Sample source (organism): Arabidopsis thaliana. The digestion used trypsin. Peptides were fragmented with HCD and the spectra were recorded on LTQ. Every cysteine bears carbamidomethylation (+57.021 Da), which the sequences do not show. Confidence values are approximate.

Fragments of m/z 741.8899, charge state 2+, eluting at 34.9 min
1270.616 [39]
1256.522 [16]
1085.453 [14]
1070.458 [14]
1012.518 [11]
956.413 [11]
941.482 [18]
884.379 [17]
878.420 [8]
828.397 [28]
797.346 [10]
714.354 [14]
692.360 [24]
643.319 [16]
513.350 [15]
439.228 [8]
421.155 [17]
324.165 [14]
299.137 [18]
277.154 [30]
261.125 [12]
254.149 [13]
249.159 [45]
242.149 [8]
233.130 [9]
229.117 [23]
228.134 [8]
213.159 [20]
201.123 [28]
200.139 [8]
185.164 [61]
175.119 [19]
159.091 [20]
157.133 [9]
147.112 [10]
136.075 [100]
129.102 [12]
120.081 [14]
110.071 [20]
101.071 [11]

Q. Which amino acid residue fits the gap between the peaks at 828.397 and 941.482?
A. Observed 113.085, residue mass 113.084, matched to leucine or isoleucine (L/I).

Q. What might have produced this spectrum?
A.
  VLGGGSALNAGFYTR [very strong, 99%]

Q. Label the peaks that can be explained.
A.
175.119 → y1
439.228 → y3
643.319 → y5
714.354 → y6
828.397 → y7
941.482 → y8
1012.518 → y9
1270.616 → y13
213.159 → b2
185.164 → a2
200.139 → internal-LN-28
228.134 → internal-LN
120.081 → imm(F)
136.075 → imm(Y)
Likely interfering peptide: VEGEWSFEENMK (2+, m/z 742.82): y1 147.112, b2 229.117, y6 797.346, y7 884.379, y8 1070.458, y10 1256.522